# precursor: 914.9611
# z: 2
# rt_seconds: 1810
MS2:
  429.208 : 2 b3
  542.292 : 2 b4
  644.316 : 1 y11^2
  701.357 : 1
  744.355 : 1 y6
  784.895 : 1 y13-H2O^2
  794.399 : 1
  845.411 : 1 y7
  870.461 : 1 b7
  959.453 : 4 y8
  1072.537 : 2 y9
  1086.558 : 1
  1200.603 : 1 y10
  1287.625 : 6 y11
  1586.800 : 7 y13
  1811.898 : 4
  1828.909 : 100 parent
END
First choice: IEWLSQLNTEYHPAK, probability 99%
Modified residues: none
Molecular formula: C84H125N21O25
Theoretical neutral mass: 1827.9155 Da
Precursor error: -4.3 ppm
Bonds covered: 8 of 14
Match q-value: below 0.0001
Protein match: Pyruvate kinase (PDIGIT_LOCUS9029, A0A9W4UGU4)
Organism: Periconia digitata
Order not shown by the fragments: I1-E2, E10-K15

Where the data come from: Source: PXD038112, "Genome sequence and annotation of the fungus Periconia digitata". The sample derives from Periconia digitata. For digestion, trypsin was used. The instrument in this experiment was timsTOF Pro.